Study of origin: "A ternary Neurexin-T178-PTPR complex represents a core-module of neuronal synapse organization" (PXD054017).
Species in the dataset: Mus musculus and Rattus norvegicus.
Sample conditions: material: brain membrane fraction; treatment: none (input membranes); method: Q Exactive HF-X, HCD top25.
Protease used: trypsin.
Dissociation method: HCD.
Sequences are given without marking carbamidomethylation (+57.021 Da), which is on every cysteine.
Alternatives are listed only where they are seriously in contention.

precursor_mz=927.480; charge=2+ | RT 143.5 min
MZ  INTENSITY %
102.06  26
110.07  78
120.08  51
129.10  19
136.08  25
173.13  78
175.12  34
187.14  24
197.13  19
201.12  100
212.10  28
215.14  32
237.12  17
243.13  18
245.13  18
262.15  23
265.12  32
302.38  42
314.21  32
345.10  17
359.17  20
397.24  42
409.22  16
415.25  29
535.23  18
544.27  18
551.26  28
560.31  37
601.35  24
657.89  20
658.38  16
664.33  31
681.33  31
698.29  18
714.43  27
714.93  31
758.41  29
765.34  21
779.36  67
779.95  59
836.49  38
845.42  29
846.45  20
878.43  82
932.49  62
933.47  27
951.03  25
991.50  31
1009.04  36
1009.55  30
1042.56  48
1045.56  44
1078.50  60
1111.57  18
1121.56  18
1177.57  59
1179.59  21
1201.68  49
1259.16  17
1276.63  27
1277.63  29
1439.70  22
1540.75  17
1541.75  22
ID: SIITYVVSFYHYFSK [high]
Modifications: none | Intensity explained: 39% | Backbone bonds with an ion: 8 of 14 | Residues the ladder does not order: S1-I2, S8-Y10, Y12-K15
Fragment ions:
mz,ion
110.07,H immonium
120.08,F immonium
129.10,y1-H2O
136.08,Y immonium
173.13,a2
201.12,b2
314.21,b3
397.24,b4-H2O
415.25,b4
535.23,internal-SFYH
544.27,y4
560.31,b5-H2O
681.33,y5
845.42,b14-H2O^2
1078.50,y8
1177.57,y9
1276.63,y10
1277.63,y10 iso1
1439.70,y11
1540.75,y12
1541.75,y12 iso1